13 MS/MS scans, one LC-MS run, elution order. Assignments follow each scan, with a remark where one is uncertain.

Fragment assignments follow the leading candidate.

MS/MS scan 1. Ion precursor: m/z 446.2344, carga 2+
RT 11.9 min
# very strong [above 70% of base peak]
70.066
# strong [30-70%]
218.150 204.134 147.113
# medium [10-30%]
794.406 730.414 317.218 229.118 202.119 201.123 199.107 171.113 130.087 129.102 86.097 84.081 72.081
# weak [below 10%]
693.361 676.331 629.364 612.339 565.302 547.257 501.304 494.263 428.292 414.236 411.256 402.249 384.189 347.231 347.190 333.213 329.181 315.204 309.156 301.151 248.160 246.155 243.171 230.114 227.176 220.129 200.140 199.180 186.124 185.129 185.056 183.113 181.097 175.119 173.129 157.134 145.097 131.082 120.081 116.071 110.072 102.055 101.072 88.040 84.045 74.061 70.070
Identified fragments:
147.113	y1
248.160	y2
347.231	y3
494.263	y4
565.302	y5
693.361	y6
794.406	y7
199.107	b2
129.102	y1-H2O
130.087	y1-NH3
501.304	y5-CH4SO
629.364	y6-CH4SO
676.331	y6-NH3
730.414	y7-CH4SO
181.097	b2-H2O
309.156	b3-H2O
171.113	a2
414.236	parent-CH4SO++
301.151	internal TQA
70.066	imm. P
72.081	imm. V
74.061	imm. T
84.045	imm. Q-NH3
84.081	imm. K-NH3
101.072	imm. Q
Suggested sequence: PTQAM[+15.9949]VTK, probability 0.99
Chemical formula: C37H66N10O13S
Calculated mass: 890.4532 Da
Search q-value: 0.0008

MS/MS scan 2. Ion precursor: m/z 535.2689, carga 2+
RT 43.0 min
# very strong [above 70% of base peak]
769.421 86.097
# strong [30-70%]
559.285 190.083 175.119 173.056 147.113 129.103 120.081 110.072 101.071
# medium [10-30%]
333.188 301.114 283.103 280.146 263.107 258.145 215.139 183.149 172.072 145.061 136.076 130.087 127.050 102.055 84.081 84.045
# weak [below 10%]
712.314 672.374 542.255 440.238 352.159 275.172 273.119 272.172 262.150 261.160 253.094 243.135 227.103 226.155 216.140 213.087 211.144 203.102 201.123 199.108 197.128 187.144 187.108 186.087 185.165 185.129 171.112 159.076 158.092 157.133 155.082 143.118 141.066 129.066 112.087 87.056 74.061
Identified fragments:
175.119	y1
262.150	y2
333.188	y3
559.285	y5
280.146	y5++
672.374	y6
769.421	y7
173.056	b2
301.114	b3
158.092	y1-NH3
542.255	y5-NH3
440.238	y8-H2O++
283.103	b3-H2O
145.061	a2
273.119	a3
84.045	imm. E-H2O
86.097	imm. L/I
101.071	imm. Q
102.055	imm. E
112.087	imm. R-NH3
Suggested sequence: N[+0.9840]GQPLPEASR, probability 0.95
Chemical formula: C44H72N14O17
Calculated mass: 1068.5200 Da
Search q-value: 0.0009

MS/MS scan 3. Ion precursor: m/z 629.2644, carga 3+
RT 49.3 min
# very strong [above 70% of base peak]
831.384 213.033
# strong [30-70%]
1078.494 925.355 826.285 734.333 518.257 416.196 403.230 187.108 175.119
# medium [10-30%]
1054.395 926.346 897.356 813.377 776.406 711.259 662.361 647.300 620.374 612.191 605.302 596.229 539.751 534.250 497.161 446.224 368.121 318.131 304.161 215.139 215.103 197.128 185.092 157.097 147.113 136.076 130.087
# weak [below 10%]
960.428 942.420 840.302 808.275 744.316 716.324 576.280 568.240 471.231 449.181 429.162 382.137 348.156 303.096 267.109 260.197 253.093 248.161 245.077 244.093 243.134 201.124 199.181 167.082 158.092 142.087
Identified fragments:
175.119	y1
304.161	y2
403.230	y3
518.257	y4
647.300	y5
734.333	y6
831.384	y7
416.196	y7++
960.428	y8
215.103	b2
596.229	b5
711.259	b6
826.285	b7
925.355	b8
1054.395	b9
158.092	y1-NH3
716.324	y6-H2O
813.377	y7-H2O
942.420	y8-H2O
808.275	b7-H2O
187.108	a2
568.240	a5
897.356	a8
157.097	internal PS-CO
167.082	internal PS-H2O
185.092	internal PS
245.077	internal DE
253.093	internal HD
267.109	internal EH
368.121	internal HDD
382.137	internal DEH
429.162	internal PSED
497.161	internal DEHD
Suggested sequence: DVDEHDDVEPSEDVER with an M+1 precursor, probability 0.99
Chemical formula: C75H113N21O36
Calculated mass: 1883.7657 Da
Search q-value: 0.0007

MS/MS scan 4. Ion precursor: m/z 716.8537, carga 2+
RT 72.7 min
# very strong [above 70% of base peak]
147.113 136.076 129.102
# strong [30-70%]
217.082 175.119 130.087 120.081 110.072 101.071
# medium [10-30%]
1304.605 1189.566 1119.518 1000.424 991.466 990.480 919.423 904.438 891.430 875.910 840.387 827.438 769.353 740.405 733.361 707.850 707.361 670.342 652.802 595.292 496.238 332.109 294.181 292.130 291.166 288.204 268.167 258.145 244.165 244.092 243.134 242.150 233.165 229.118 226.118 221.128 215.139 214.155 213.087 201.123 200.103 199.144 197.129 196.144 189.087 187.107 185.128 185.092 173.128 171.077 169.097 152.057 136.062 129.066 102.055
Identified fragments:
175.119	y1
670.342	y5
904.438	y7
1189.566	y10
595.292	y10++
1304.605	y11
652.802	y11++
226.118	b2-H2O
707.850	parent-H2O++
110.072	imm. H
120.081	imm. F
Suggested sequence: KN[+0.9840]GDISFHFNPR, probability 0.65

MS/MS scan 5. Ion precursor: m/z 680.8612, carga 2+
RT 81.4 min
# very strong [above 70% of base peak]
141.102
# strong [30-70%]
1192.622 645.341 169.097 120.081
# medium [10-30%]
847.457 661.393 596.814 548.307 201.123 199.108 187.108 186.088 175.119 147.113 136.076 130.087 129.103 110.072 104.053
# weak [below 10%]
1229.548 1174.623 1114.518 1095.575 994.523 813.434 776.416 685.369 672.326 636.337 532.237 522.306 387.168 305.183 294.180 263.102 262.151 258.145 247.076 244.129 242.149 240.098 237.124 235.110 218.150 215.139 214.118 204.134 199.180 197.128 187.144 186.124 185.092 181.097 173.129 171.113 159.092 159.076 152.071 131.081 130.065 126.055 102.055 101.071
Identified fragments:
147.113	y1
218.150	y2
305.183	y3
548.307	y5
661.393	y6
776.416	y7
847.457	y8
994.523	y9
1095.575	y10
1192.622	y11
596.814	y11++
645.341	y12++
169.097	b2
129.103	y1-H2O
130.087	y1-NH3
201.123	y2-NH3
1174.623	y11-H2O
636.337	y12-H2O++
141.102	a2
131.081	internal SA-CO
159.076	internal SA
171.113	internal LG
181.097	internal PT-H2O
199.108	internal PT
244.129	internal GK[+58.0055]
120.081	imm. F
Suggested sequence: APPTFADLGK[+58.0055]SAK, probability 0.75

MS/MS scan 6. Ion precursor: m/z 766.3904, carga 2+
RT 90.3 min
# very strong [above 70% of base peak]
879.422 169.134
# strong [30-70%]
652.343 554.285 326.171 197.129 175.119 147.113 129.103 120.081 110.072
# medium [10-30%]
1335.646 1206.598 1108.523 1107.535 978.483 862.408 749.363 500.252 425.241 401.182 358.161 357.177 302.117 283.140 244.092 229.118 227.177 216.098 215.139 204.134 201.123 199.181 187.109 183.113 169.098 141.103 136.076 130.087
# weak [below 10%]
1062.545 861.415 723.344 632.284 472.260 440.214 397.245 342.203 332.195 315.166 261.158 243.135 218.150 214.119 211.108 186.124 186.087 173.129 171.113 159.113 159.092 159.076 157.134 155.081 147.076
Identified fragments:
175.119	y1
879.422	y7
440.214	y7++
978.483	y8
1107.535	y9
1206.598	y10
1335.646	y11
197.129	b2
326.171	b3
425.241	b4
554.285	b5
861.415	y7-H2O
169.134	a2
397.245	a4
183.113	internal P[+15.9949]P-CO
201.123	internal VE-CO
211.108	internal P[+15.9949]P
229.118	internal VE
358.161	internal EVE
136.076	imm. Y
Suggested sequence: PVEVEVP[+15.9949]PTTYER, probability 0.40; alternatively PVEVEVPP[+15.9949]TTYER, probability 0.35

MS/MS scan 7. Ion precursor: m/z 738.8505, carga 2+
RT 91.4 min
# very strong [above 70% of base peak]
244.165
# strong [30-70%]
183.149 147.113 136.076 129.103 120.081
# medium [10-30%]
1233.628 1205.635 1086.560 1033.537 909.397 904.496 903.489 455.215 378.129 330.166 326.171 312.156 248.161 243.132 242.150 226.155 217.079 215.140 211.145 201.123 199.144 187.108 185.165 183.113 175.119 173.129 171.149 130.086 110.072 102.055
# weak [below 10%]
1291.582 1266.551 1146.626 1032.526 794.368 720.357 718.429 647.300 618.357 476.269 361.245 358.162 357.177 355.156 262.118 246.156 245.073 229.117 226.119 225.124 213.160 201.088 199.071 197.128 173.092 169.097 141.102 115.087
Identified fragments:
147.113	y1
244.165	y2
647.300	y6
794.368	y7
909.397	y8
1266.551	y11
211.145	b2
326.171	b3
455.215	b4
129.103	y1-H2O
130.086	y1-NH3
226.155	y2-H2O
183.149	a2
358.162	internal LDE
102.055	imm. E
120.081	imm. F
Suggested sequence: PLDEIDFSNSDPK, probability 0.99
Chemical formula: C64H97N15O25
Calculated mass: 1475.6780 Da
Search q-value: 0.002

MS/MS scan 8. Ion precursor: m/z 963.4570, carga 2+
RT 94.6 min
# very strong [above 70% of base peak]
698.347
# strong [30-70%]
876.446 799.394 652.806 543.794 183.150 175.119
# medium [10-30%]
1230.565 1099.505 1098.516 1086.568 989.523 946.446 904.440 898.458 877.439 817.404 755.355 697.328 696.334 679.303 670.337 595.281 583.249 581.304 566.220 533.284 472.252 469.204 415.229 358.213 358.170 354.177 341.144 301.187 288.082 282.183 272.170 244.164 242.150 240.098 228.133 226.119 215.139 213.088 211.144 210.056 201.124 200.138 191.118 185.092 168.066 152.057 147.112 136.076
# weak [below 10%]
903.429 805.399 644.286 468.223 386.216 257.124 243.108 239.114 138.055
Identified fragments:
147.112	y1
244.164	y2
301.187	y3
358.213	y4
415.229	y5
472.252	y6
698.347	y8
799.394	y9
898.458	y10
1230.565	y12
213.088	b2
341.144	b3
469.204	b4
583.249	b5
696.334	b6
1098.516	y11-H2O
1099.505	y11-NH3
566.220	b5-NH3
679.303	b6-NH3
185.092	a2
354.177	internal PQQ
468.223	internal PQQN
581.304	internal PQQNI
Suggested sequence: DPQQNINW[+31.9898]VTPEGGGGPK, probability 0.90
Chemical formula: C82H124N24O30
Calculated mass: 1924.8915 Da
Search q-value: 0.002

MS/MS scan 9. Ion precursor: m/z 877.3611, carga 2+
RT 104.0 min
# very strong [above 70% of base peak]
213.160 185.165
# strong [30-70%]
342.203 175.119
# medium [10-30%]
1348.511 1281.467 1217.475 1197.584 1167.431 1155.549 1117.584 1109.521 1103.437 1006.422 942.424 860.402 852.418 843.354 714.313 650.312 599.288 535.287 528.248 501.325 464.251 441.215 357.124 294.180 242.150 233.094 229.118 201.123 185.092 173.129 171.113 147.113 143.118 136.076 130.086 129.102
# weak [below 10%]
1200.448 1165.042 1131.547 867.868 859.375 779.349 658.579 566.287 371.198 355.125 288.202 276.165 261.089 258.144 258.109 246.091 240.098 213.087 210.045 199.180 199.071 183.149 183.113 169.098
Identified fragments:
147.113	y1
294.180	y2
441.215	y3
528.248	y4
599.288	y5
714.313	y6
843.354	y7
1006.422	y8
1281.467	y10
213.160	b2
342.203	b3
129.102	y1-H2O
130.086	y1-NH3
464.251	y4-CH4SO
535.287	y5-CH4SO
650.312	y6-CH4SO
942.424	y8-CH4SO
1217.475	y10-CH4SO
1348.511	y11-CH4SO
185.165	a2
136.076	imm. Y
Suggested sequence: LVEMN[+0.9840]C[+57.0215]YEDASM[+15.9949]FK, probability 0.95
Chemical formula: C74H112N16O27S3
Calculated mass: 1752.7045 Da
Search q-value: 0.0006

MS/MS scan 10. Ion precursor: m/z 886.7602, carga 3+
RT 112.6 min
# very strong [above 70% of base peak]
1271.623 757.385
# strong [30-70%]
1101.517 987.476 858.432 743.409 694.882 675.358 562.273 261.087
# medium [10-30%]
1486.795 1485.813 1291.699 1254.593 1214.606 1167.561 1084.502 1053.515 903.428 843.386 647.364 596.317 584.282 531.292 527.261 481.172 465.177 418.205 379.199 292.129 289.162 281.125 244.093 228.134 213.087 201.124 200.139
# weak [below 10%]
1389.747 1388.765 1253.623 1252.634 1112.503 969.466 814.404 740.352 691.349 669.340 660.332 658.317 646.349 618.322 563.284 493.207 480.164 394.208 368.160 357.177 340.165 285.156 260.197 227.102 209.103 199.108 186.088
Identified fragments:
289.162	y2
418.205	y3
531.292	y4
660.332	y5
757.385	y6
379.199	y6++
858.432	y7
987.476	y8
1101.517	y9
1214.606	y10
1271.623	y11
292.129	b2
562.273	b4
675.358	b5
903.428	b7
740.352	y6-NH3
969.466	y8-H2O
1084.502	y9-NH3
1253.623	y11-H2O
1254.593	y11-NH3
647.364	a5
199.108	internal TP
200.139	internal NI-CO
213.087	internal DP
227.102	internal PE
228.134	internal NI
244.093	internal NE
285.156	internal NIG
357.177	internal LNE
Suggested sequence: YQNRIP[+15.9949]DPC[+57.0215]NIGLNETPEIENR, probability 0.70

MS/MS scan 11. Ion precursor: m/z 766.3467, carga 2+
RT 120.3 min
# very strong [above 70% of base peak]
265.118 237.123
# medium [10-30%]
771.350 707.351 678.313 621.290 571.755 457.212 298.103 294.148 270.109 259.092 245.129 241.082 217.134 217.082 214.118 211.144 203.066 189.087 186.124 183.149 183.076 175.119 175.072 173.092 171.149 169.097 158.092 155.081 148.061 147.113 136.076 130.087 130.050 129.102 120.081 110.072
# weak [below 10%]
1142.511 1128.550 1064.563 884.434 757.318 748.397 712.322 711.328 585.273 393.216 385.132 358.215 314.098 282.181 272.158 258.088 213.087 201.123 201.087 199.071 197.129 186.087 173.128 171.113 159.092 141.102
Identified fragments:
147.113	y1
294.148	y2
457.212	y3
585.273	y4
771.350	y5
884.434	y6
1128.550	y8
201.087	b2
129.102	y1-H2O
130.087	y1-NH3
393.216	y3-CH4SO
707.351	y5-CH4SO
1064.563	y8-CH4SO
183.076	b2-H2O
298.103	b3-H2O
385.132	b4-H2O
173.092	a2
358.215	internal PFL
120.081	imm. F
136.076	imm. Y
159.092	imm. W
Suggested sequence: EADSPFLWQYM[+15.9949]K with an M+1 precursor, probability 0.90
Chemical formula: C71H99N15O21S
Calculated mass: 1529.6861 Da
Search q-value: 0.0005

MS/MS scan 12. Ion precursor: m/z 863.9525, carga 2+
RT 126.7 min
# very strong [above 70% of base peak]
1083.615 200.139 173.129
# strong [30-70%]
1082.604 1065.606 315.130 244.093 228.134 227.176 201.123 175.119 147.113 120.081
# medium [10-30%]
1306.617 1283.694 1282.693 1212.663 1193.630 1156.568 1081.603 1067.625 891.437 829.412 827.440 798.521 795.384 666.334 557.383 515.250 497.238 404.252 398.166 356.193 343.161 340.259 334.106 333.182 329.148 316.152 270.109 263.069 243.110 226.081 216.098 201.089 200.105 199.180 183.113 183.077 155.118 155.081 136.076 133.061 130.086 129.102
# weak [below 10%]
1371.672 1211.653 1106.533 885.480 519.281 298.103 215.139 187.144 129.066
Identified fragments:
175.119	y1
557.383	y5
798.521	y7
1083.615	y10
1212.663	y11
1283.694	y12
201.123	b2
316.152	b3
515.250	b5
1065.606	y10-H2O
183.113	b2-H2O
497.238	b5-H2O
173.129	a2
315.130	internal DQA
329.148	internal QAE
343.161	internal VDQ
Suggested sequence: TVDQAEP[+15.9949]GDQLGVLLR, probability 0.70

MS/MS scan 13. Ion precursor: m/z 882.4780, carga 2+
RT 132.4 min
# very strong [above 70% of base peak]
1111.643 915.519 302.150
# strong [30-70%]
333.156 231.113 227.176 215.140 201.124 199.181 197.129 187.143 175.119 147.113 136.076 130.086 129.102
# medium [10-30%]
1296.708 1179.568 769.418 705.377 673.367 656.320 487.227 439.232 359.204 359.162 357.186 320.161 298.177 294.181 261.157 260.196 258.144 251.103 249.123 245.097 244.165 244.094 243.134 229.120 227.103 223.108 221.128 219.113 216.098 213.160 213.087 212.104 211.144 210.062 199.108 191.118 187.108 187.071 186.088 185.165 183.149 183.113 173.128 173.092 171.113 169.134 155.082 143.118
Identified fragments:
147.113	y1
260.196	y2
705.377	y6
915.519	y8
1111.643	y10
1296.708	y12
249.123	b2
320.161	b3
129.102	y1-H2O
130.086	y1-NH3
231.113	b2-H2O
302.150	b3-H2O
221.128	a2
294.181	internal PVP
298.177	internal PLS
333.156	internal FGQ
Suggested sequence: FTAFGQPVPLSTEQIK with an M+1 precursor, probability 0.99
Chemical formula: C82H127N19O24
Calculated mass: 1761.9301 Da
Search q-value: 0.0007

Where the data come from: Species listed for the study: Caenorhabditis elegans and Homo sapiens. Digested with trypsin. Instrument and fragmentation method: Q Exactive HF, HCD.